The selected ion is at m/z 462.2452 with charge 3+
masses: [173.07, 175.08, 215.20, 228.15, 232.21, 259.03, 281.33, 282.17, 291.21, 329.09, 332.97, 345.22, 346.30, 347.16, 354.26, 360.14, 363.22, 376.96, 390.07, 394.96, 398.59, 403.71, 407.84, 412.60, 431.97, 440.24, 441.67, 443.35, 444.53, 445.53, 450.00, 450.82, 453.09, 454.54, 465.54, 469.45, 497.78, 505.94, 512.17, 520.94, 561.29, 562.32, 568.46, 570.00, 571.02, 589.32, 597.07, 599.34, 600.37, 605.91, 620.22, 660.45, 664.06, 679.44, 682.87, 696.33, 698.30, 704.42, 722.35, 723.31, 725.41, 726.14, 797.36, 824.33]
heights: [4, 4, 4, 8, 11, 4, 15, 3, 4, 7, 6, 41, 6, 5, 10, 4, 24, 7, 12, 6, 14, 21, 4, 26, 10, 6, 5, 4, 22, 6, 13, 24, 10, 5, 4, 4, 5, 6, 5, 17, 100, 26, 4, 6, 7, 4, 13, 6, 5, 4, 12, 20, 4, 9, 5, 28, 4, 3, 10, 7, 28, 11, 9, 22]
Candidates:
1. KTGYFQVTDLGR, confident
Chemical formula: C62H97N17O19 | Matched intensity: 51% | Precursor neutral mass: 1383.714 Da | Order not shown by the fragments: K1-Q6, T8-D9
Explained peaks: 561.29 y_5, 345.22 y_3, 725.41 b_6, 412.60 b_7^2, 562.32 y_5 M+1, 363.22 b_6^2, 824.33 b_7, 403.71 b_7-18^2, 660.45 y_6, 520.94 b_9^2, 281.33 y_5^2, 597.07 b_11-18^2 or b_5, 232.21 y_2, 354.26 b_6-18^2, 605.91 b_11^2, 175.08 y_1

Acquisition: The sample under study is from Oryza sativa. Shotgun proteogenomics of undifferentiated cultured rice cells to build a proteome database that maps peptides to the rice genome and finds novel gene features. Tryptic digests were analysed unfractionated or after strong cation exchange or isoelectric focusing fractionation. The sample: material: undifferentiated cultured cells; extract: tryptic digest. Digestion of the proteins employed trypsin. MS used: LTQ Orbitrap. Expect fragment mass errors of up to 0.5 m/z.